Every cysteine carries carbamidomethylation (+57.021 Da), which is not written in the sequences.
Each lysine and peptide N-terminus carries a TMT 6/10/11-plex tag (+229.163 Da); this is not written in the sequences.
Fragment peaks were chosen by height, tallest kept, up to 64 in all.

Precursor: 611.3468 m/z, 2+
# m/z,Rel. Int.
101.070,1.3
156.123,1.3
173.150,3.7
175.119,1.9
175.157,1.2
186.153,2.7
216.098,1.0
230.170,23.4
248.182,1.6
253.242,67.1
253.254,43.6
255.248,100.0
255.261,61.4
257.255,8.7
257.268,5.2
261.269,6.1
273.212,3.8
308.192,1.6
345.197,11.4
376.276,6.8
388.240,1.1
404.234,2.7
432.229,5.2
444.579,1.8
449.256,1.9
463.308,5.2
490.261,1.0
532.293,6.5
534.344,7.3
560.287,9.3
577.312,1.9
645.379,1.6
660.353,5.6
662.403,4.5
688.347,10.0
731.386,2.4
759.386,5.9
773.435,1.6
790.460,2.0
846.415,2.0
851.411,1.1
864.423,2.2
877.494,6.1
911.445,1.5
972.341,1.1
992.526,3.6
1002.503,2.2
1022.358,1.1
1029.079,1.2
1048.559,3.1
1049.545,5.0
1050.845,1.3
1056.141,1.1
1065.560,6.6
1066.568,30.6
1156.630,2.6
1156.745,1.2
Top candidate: N[+0.9840]SQQASK
Probability correct: 99%
PTMs: deamidation on N1
Monoisotopic mass: 1220.6767 Da
Precursor mass error: +2.0 ppm
Explained intensity: 24%
Bonds covered: 6 of 6
Neutral mass: 1220.679 Da
Assignments: 376.276 [y1], 463.308 [y2], 534.344 [y3], 662.403 [y4], 790.460 [y5], 877.494 [y6], 345.197 [b1], 432.229 [b2], 560.287 [b3], 688.347 [b4], 759.386 [b5], 846.415 [b6], 645.379 [y4-NH3], 773.435 [y5-NH3], 404.234 [a2], 532.293 [a3], 660.353 [a4], 731.386 [a5], 101.070 [Q immonium], 230.170 [cleaved tag]

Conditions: The sample analysed here came from Mytilus galloprovincialis. Recorded for this sample: material: oocytes; multiplexed conditions: seawater control, DMSO 1.5 M, ethylene glycol 1.5 M, each cryoprotectant with flash freezing or monitored slow freezing; fraction: 3. Digest: trypsin. Mass spectrometer: LTQ Orbitrap Elite.